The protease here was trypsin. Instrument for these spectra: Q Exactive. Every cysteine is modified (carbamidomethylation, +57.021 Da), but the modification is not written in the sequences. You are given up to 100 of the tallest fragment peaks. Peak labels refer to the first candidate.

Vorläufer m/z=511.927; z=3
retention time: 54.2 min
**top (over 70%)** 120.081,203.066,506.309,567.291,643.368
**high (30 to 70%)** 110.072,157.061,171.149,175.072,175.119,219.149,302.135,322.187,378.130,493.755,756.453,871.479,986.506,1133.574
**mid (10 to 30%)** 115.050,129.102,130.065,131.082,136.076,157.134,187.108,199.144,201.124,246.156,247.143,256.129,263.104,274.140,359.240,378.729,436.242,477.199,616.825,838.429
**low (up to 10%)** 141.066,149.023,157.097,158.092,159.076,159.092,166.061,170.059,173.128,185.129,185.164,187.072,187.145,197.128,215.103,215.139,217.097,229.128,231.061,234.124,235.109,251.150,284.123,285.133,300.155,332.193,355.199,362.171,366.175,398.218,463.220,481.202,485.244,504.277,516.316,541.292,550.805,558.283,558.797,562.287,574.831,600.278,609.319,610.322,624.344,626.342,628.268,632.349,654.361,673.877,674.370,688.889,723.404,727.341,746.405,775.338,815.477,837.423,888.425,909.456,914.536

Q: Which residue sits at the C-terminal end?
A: Arginine, R.

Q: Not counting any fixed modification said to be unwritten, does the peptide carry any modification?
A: No modifications to list.

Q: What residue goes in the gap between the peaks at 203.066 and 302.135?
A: It works out to 99.069, which fits valine (V) (residue mass 99.068).

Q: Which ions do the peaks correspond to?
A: y5 = 643.368, y9²⁺ = 567.291, immonium F = 120.081, b2 = 203.066, y4 = 506.309, y8 = 986.506, y5²⁺ = 322.187, VV-CO internal = 171.149, FDD internal = 378.130, b3 = 302.135, y1 = 175.119, VF-CO internal = 219.149, a2 = 175.072, y9 = 1133.574, y7 = 871.479, immonium H = 110.072, y6 = 756.453, y8²⁺ = 493.755, y3 = 359.240, y6²⁺ = 378.729, y10²⁺ = 616.825, y2 = 246.156, VV internal = 199.144, y7²⁺ = 436.242, LA-CO internal = 157.134, DV-CO internal = 187.108, VF internal = 247.143, FD internal = 263.104, VFDD internal = 477.199, a3 = 274.140, LA internal = 185.129, DV internal = 215.103, IH internal = 251.150, FD-CO internal = 235.109, y9-H2O²⁺ = 558.283, y5-NH3 = 626.342, VFD internal = 362.171, y1-NH3 = 158.092, HF internal = 285.133, DDIH internal = 481.202, IHF internal = 398.218, y8-NH3²⁺ = 485.244, b3-H2O = 284.123, y2-NH3 = 229.128, DIH internal = 366.175, DD internal = 231.061

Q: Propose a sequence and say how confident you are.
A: SDVVFDDIHFLAR [99%]

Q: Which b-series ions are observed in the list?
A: b2 and b3.

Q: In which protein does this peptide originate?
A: Probable oxidoreductase (FRAAL3850, Q0RJ22), residues 165 to 177.

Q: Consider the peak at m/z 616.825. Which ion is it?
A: The annotation at m/z 616.825 is y10²⁺, which stands for the last 10 residues (VFDDIHFLAR), charge 2+.